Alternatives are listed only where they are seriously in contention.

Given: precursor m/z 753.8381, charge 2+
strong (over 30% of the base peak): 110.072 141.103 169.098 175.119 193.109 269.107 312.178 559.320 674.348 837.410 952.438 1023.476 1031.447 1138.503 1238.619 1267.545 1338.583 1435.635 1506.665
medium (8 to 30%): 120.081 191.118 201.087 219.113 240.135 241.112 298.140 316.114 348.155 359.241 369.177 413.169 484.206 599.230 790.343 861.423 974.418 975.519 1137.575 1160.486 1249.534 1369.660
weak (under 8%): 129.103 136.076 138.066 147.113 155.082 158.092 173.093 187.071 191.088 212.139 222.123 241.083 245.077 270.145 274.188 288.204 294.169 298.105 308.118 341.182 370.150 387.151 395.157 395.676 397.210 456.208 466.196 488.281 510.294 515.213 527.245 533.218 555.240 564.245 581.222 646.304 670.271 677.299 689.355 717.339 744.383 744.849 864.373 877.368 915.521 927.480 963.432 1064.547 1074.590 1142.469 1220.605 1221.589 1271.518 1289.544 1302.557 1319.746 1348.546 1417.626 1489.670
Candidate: APAEDADYDAEALR (very high, 99%)
Mods: none
Molecular formula: C63H95N17O26
Calculated monoisotopic mass: 1505.6634 Da
Share of listed intensity explained: 64%
Bonds covered: 13 of 13
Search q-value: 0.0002
From protein: Probable cytosol aminopeptidase (pepA, A0ABY3Z7W7)
Observed mass: 1505.662 Da
Order taken from the database: none
Peak labels:
mz,ion
136.076,Imm-Y
141.103,a2
158.092,y1-NH3
169.098,b2
173.093,internal-AE-CO
175.119,y1
187.071,internal-DA
201.087,internal-AE
212.139,a3
222.123,b3-H2O
240.135,b3
245.077,internal-ED
288.204,y2
298.105,internal-AED-H2O
298.140,internal-PAE
316.114,internal-AED
341.182,a4
359.241,y3
369.177,b4
387.151,internal-AEDA
413.169,internal-PAED
456.208,a5
466.196,b5-H2O
484.206,b5
488.281,y4
527.245,a6
555.240,b6
559.320,y5
599.230,internal-PAEDAD
670.271,b7
674.348,y6
837.410,y7
952.438,y8
1023.476,y9
1138.503,y10
1249.534,y11-H2O
1267.545,y11
1338.583,y12
1417.626,y13-H2O
1435.635,y13
1506.665,prec

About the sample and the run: The sample derives from Streptomyces rimosus subsp. rimosus. Experimental condition: material: cells. The digesting enzyme was trypsin. The mass spectrometer used for acquisition was Q Exactive HF. Note that fragments of known charge are reported as if singly charged.